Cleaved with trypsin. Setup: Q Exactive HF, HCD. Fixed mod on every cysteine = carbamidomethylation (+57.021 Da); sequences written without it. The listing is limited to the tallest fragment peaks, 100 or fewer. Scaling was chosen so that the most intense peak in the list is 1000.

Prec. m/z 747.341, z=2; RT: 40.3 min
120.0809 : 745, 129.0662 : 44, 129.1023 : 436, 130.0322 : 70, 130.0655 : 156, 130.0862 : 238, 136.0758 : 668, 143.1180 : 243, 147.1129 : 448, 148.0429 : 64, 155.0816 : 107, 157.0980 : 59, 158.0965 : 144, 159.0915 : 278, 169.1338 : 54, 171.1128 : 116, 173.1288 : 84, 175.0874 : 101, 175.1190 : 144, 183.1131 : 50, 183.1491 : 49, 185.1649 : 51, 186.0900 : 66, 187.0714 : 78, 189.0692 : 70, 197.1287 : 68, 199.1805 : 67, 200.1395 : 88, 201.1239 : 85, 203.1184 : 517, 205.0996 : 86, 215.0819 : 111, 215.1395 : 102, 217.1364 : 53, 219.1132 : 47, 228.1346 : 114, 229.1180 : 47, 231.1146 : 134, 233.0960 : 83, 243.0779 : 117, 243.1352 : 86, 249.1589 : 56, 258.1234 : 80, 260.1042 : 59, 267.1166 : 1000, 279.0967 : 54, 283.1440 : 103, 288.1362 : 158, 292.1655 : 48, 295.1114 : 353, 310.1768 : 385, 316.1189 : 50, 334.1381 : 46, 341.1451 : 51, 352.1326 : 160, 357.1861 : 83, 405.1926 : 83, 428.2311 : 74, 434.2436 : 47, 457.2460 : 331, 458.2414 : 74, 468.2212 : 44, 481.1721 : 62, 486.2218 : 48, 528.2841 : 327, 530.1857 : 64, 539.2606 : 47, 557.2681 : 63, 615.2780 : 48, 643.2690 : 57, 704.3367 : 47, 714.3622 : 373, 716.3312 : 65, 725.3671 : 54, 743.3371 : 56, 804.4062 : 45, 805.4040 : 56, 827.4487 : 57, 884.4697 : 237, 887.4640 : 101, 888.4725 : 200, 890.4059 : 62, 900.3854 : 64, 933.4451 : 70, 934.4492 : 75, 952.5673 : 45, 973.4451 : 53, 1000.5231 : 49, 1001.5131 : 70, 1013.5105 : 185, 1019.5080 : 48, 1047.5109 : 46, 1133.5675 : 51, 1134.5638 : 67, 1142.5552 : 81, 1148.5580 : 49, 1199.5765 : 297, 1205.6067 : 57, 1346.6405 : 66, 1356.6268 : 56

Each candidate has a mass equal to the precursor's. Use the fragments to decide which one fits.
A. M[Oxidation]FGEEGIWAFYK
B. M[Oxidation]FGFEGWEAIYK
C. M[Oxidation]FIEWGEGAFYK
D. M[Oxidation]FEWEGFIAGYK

The answer is A, M[Oxidation]FGEEGIWAFYK.

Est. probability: 99%
Assignments: 267.1166 is a2; 120.0809 is immonium F; 136.0758 is immonium Y; 147.1129 is y1; 129.1023 is y1-H2O; 310.1768 is y2; 714.3622 is y5; 295.1114 is b2; 457.2460 is y3; 528.2841 is y4; 1199.5765 is y10; 159.0915 is immonium W; 143.1180 is internal-GI-CO; 130.0862 is y1-NH3; 884.4697 is y7; 1013.5105 is y8; 352.1326 is b3; 288.1362 is b3-CH4SO; 231.1146 is b2-CH4SO; 171.1128 is internal-GI; 205.0996 is internal-FG; 405.1926 is internal-WAF; 1142.5552 is y9; 258.1234 is internal-WA; 187.0714 is internal-GE; 428.2311 is internal-GIWA; 1346.6405 is y11; 716.3312 is b7-CH4SO; 481.1721 is b4; 827.4487 is y6; 973.4451 is b9-CH4SO; 292.1655 is y2-H2O; 219.1132 is internal-AF; 334.1381 is internal-FGE